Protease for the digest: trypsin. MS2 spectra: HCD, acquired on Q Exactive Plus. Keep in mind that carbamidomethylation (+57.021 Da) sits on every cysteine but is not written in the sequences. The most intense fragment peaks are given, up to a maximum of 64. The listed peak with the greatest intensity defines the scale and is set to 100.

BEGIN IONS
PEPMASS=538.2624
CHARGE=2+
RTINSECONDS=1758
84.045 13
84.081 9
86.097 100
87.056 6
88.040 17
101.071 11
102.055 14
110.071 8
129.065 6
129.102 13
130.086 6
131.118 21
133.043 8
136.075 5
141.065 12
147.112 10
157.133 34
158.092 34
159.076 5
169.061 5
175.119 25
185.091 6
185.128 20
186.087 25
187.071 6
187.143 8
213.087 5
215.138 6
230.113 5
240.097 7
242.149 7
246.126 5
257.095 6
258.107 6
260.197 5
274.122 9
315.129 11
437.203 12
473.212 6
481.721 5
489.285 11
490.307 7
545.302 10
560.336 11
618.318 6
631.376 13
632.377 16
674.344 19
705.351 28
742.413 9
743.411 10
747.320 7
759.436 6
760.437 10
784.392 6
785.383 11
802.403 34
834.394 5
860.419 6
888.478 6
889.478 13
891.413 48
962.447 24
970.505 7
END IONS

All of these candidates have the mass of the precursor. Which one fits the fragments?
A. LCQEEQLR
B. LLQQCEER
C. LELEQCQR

Option A.

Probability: 99%
Fragment matches: y(1) (175.119); y(4) (545.302); y(5) (674.344); y(6) (802.403); y(7) (962.447); y(7)^2+ (481.721); b(2) (274.122); y(1)-NH3 (158.092); y(6)-H2O (784.392); y(6)-NH3 (785.383); y(7)-NH3^2+ (473.212); a(2) (246.126); immonium E-H2O (84.045); immonium L/I (86.097); immonium Q (101.071); immonium E (102.055); immonium C(cam) (133.043)
Likely co-fragmented peptide: NAEQAATQLK, charge 2, m/z 537.28; its peaks: y(1) (147.112); b(2) (186.087); y(2) (260.197); b(3) (315.129); y(5) (560.336); y(6) (631.376); y(7) (759.436); y(8) (888.478)